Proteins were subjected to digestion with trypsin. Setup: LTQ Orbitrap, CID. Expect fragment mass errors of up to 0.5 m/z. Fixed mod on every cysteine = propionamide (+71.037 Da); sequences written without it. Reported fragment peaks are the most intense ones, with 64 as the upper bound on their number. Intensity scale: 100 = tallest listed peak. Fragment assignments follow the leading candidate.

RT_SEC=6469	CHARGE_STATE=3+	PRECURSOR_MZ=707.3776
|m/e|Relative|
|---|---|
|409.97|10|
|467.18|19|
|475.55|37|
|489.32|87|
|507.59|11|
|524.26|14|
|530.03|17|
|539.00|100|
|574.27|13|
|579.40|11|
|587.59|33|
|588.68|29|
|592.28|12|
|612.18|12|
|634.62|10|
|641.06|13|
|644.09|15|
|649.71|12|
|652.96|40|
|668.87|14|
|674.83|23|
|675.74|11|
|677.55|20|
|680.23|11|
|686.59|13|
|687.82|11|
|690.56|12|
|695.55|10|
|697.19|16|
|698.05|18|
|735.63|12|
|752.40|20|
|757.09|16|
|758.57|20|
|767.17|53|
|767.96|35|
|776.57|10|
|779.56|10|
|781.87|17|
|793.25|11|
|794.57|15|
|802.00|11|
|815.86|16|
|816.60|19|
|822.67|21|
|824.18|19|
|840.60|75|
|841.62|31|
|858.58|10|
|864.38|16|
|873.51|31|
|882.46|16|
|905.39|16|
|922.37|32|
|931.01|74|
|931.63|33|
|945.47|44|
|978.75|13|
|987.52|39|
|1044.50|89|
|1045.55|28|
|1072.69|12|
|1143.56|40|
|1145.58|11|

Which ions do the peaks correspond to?
587.59 is y5; 816.60 is y7 +ND; 945.47 is y8 +E; 1044.50 is y9 +V; 1143.56 is y10 +V; 641.06 is y11++ +H; 840.60 is b8; 489.32 is b9++ +H; 539.00 is b10++ +V; 652.96 is b12++ +VE; 767.17 is b14++ +ND; 824.18 is b15++ +L; 873.51 is b16++ +V; 931.01 is b17++ +D; 987.52 is b18++ +L; 752.40 is b7-NH3; 841.62 is b8 iso1; 1045.55 is y9 iso1

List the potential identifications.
{"ELDRALAAHVVENDLVDLK": "99%"}

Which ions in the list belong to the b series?
b8, b9, b10, b12, b14, b15, b16, b17 and b18.

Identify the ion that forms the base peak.
The signal at m/z 539.00 corresponds to b10++, namely the first 10 residues (ELDRALAAHV), charge 2+.